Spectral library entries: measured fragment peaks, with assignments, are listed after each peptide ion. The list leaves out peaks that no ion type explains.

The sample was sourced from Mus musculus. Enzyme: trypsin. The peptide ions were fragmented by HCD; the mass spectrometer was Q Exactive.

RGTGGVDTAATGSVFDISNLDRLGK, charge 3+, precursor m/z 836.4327
204.134	183	y2
399.198	346	b9-H2O^2+
408.203	342	b9^2+
443.724	259	b10^2+
451.758	212	y8^2+
473.318	398	y4
494.247	247	b11^2+
508.297	217	y9^2+
513.752	266	b12-H2O^2+
514.252	302	b12-NH3^2+
557.268	513	b13-H2O^2+
565.810	198	y10^2+
639.345	339	y11^2+
643.319	325	b7
744.368	239	b8
815.400	310	b9
830.759	468	precursor-NH3^3+
886.441	646	b10
902.507	999	y8
987.488	196	b11
1015.589	460	y9
1044.520	219	b12
1096.021	269	b22^2+
1113.532	654	b13-H2O
1130.607	686	y10
1230.607	437	b14
1277.686	969	y11
1492.698	363	b16
1520.812	289	y14
Confidence in the match: 99%

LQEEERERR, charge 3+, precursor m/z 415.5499
86.097	999	immonium L/I
101.071	39	immonium Q
102.055	51	immonium E
112.087	98	immonium R-NH3
157.109	75	y1-H2O
158.093	34	y1-NH3
166.114	50	y2^2+
175.119	486	y1
225.123	78	b2-NH3
242.150	87	b2
308.686	52	y4^2+
364.695	61	y5-NH3^2+
373.206	125	y5^2+
377.854	58	y8^3+
409.879	46	precursor-NH3^3+
429.215	43	y6-NH3^2+
437.728	82	y6^2+
493.245	125	y7-H2O^2+
493.739	165	y7-NH3^2+
502.249	448	y7^2+
557.273	155	y8-H2O^2+
557.768	381	y8-NH3^2+
566.279	462	y8^2+
Confidence in the match: 99%